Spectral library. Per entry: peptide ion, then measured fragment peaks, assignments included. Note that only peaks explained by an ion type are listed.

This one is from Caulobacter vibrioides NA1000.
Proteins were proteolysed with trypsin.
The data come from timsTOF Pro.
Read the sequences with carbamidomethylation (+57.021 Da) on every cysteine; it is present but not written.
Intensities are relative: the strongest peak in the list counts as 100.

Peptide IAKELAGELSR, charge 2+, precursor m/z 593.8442
> 262.15 : 3 = y_2
> 313.22 : 3 = b_3
> 329.18 : 4 = internal-AKE
> 375.24 : 3 = y_3
> 414.27 : 2 = a_4
> 424.25 : 4 = b_4-H2O
> 442.27 : 21 = b_4
> 537.30 : 11 = y_10 2+
> 537.80 : 14 = y_10 2+ M+1
> 555.35 : 11 = b_5
> 561.30 : 23 = y_5
> 585.32 : 3 = p-NH3 2+
> 626.39 : 10 = b_6
> 632.34 : 39 = y_6
> 745.42 : 31 = y_7
> 874.46 : 35 = y_8
> 985.54 : 6 = y_9-NH3
> 1002.56 : 36 = y_9
> 1186.68 : 100 = p
Chance of being right: 99%

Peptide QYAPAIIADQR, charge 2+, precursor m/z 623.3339
> 264.13 : 5 = a_2
> 292.13 : 7 = b_2
> 303.18 : 12 = y_2
> 345.15 : 6 = b_3-H2O
> 346.14 : 3 = b_3-NH3
> 363.17 : 15 = b_3
> 489.24 : 16 = y_4
> 514.23 : 12 = b_5-NH3
> 602.33 : 31 = y_5
> 614.33 : 34 = p-H2O 2+
> 627.31 : 6 = b_6-NH3
> 715.41 : 19 = y_6
> 786.45 : 11 = y_7
> 883.50 : 100 = y_8
> 925.48 : 4 = b_9-H2O
> 954.54 : 30 = y_9
> 1117.60 : 3 = y_10
Chance of being right: 99%